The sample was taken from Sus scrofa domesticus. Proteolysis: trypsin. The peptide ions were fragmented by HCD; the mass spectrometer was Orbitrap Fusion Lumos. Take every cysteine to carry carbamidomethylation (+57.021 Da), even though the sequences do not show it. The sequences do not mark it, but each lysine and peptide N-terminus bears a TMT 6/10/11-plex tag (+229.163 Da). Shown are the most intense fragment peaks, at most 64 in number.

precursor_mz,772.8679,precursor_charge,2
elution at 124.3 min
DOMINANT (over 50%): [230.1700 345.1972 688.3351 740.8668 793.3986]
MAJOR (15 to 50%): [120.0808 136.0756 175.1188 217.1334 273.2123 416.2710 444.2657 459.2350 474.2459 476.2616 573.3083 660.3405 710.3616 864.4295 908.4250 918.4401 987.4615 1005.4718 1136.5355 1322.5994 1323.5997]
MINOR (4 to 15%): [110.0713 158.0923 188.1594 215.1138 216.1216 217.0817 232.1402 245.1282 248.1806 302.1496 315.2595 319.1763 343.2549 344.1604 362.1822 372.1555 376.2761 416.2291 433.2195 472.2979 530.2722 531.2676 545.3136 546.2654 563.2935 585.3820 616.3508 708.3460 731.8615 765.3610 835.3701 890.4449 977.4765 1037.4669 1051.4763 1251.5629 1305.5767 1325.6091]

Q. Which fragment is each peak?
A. 120.0808: F immonium | 158.0923: y1-NH3 | 175.1188: y1 | 215.1138: y2-NH3 | 230.1700: tag ion | 232.1402: y2 | 302.1496: int(PFG) | 345.1972: b1 | 362.1822: y3-NH3 | 416.2710: a2 | 444.2657: b2 | 459.2350: y4-NH3 | 476.2616: y4 | 545.3136: a3 | 546.2654: y5-NH3 | 563.2935: y5 | 573.3083: b3 | 660.3405: a4 | 688.3351: b4 | 710.3616: y6 | 740.8668: precursor-CH4SO²⁺ | 793.3986: y7-CH4SO | 835.3701: b5 | 908.4250: y8-CH4SO | 918.4401: b6-CH4SO | 1005.4718: b7-CH4SO | 1037.4669: y9-CH4SO | 1136.5355: y10-CH4SO

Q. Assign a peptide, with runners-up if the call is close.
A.
1. DVEDM[Oxidation]FSPFGR, 0.99